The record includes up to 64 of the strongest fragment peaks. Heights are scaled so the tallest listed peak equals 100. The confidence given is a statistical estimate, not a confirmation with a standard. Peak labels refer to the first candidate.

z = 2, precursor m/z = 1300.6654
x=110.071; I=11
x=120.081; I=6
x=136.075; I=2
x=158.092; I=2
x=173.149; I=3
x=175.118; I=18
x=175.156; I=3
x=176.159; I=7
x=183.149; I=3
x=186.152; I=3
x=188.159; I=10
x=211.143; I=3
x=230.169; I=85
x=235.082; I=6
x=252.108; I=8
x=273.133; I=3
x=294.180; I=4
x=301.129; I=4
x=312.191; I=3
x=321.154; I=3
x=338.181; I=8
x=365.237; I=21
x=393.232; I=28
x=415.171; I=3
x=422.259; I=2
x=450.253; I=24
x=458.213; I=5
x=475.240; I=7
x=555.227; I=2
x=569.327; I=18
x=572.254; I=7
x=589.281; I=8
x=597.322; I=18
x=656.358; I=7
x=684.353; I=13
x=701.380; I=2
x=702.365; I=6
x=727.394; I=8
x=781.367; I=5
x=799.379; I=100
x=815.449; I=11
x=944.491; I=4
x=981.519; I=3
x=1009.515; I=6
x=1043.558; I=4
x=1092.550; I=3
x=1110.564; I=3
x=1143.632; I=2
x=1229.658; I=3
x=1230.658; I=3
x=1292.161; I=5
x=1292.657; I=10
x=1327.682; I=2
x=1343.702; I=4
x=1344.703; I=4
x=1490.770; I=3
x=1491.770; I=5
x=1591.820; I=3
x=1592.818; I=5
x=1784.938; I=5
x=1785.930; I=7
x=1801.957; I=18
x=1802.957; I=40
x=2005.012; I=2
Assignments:
- 175.118: y1+ +R
- 338.181: y2+ +Y
- 475.240: y3+ +H
- 589.281: y4+ +N
- 702.365: y5+ +I
- 815.449: y6+ +L
- 944.491: y7+ +E
- 1043.558: y8+ +V
- 1229.658: y10+ +SV
- 1343.702: y11+ +N
- 1490.770: y12+ +F
- 1591.820: y13+ +T
- 1801.957: y15+ +PL
- 393.232: b1+ +[+229.1629]-Y
- 450.253: b2+ +G
- 597.322: b3+ +F
- 684.353: b4+ +S
- 799.379: b5+ +D
- 1009.515: b7+ +PL
- 1110.564: b8+ +T
- 158.092: y1-NH3+
- 321.154: y2-NH3+
- 458.213: y3-NH3+
- 572.254: y4-NH3+
- 1784.938: y15-NH3+
- 781.367: b5-H2O+
- 1092.550: b8-H2O+
- 365.237: a1+
- 422.259: a2+
- 569.327: a3+
- 656.358: a4+
- 981.519: a7+
- 1292.161: parent-NH3++
- 183.149: int(PL-CO)
- 211.143: int(PL)
- 252.108: int(NH)
- 273.133: int(HY-CO)
- 294.180: int(PLT-H2O)
- 301.129: int(HY)
- 312.191: int(PLT)
- 415.171: int(NHY)
- 110.071: imm. H
- 120.081: imm. F
- 136.075: imm. Y
- 230.169: intact tag
- 1230.658: y10+ isotope
- 1292.657: parent-NH3++ isotope
- 1344.703: y11+ isotope
- 1491.770: y12+ isotope
- 1592.818: y13+ isotope
- 1785.930: y15-NH3+ isotope
Likeliest peptide: [+229.1629]-YGFSDPLTFNSVVELINHYR
Assignment confidence: confident, 99%
Chemical formula: C118[13C]4H179N28[15N]O34
Monoisotopic mass: 2599.3274 Da
Precursor error: -4.3 ppm
Bond coverage: 17 of 19
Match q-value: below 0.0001
Measured neutral mass: 2599.316 Da

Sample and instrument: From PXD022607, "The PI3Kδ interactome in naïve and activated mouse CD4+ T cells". The material is from Mus musculus. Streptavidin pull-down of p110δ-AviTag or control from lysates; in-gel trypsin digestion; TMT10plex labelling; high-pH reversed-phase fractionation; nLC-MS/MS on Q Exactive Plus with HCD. Recorded for this sample: material: CD4+ T cell blasts; extract: streptavidin affinity purification; mixed: p110δ-AviTag vs control pull-down, unstimulated vs TCR-stimulated. The digestion used trypsin. These are HCD spectra acquired on Q Exactive Plus.